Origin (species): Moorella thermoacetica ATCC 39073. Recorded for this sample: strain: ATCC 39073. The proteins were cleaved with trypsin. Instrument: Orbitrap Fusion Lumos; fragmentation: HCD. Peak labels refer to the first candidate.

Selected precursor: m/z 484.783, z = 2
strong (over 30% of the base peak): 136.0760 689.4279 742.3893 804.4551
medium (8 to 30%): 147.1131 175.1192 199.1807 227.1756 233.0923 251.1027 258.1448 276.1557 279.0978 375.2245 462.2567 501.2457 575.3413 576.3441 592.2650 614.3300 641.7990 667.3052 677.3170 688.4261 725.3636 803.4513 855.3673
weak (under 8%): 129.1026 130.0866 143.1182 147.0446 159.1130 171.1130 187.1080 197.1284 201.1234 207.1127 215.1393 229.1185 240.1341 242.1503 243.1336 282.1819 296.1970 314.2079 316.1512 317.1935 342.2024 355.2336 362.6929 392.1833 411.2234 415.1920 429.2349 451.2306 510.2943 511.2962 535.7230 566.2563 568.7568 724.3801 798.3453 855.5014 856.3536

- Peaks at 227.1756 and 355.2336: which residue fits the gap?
  A gap of 128.0580 fits glutamine (Q), residue mass 128.0586.

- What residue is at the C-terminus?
  R = arginine.

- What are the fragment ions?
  {"Y immonium": 136.08, "y1": 175.12, "a2": 199.18, "b2": 227.18, "b3": 355.23, "y3": 501.25, "y4": 614.33, "y5-NH3": 725.36, "y5": 742.39}

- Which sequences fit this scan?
  ILQIYYR
Certainty: fairly high, 90%
Apparently also in the isolation window: YDILSVEK (2+, m/z 483.76): y1 147.11, y2 276.16, b2 279.10, y3 375.22, b3 392.18, y4 462.26, y5 575.34, y6 688.43, y7 803.45